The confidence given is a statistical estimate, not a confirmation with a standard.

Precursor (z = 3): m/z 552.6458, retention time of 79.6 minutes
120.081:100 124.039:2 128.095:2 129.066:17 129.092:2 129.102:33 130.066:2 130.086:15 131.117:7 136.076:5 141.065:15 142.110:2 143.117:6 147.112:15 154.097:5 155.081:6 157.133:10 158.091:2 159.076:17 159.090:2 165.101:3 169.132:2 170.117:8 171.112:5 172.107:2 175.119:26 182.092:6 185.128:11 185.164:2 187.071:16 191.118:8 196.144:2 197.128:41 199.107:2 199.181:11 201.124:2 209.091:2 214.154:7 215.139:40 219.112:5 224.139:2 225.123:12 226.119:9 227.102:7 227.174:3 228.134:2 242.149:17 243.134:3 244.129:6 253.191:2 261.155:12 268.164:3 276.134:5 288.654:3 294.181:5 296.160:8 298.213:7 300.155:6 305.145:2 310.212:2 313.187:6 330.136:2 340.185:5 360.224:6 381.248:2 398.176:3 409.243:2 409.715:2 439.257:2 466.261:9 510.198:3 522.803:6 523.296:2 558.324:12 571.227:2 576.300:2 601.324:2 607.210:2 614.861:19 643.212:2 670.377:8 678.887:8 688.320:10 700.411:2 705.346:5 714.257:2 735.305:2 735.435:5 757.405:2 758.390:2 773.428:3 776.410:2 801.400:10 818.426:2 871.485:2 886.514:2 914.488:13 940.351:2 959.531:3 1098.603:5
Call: GELQLAILIENMRR (prob. 99%)
Formula: C71H126N22O21S | Cleavages seen: 10 of 13 | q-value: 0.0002 | Measured neutral mass: 1654.916 Da | Order not fixed by the main ion series: G1-E2, N11-R13
Assignments: y1 = 175.119; y4 = 576.300; y4(2+) = 288.654; y5 = 705.346; y6 = 818.426; y6(2+) = 409.715; y7(2+) = 466.261; y8(2+) = 522.803; y9(2+) = 558.324; y10(2+) = 614.861; y11(2+) = 678.887; y12(2+) = 735.435; b2 = 187.071; b3 = 300.155; y1-NH3 = 158.091; y5-NH3 = 688.320; y6-NH3 = 801.400; y7-NH3 = 914.488; y9-NH3 = 1098.603; y11-NH3(2+) = 670.377; a2 = 159.076; int(LAI) = 298.213; int(QLA) = 313.187

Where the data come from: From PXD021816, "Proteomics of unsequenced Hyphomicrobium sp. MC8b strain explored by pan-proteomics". Organism of origin: Hyphomicrobium sp. MC8b. Cleaved with trypsin. Acquired on Q Exactive HF.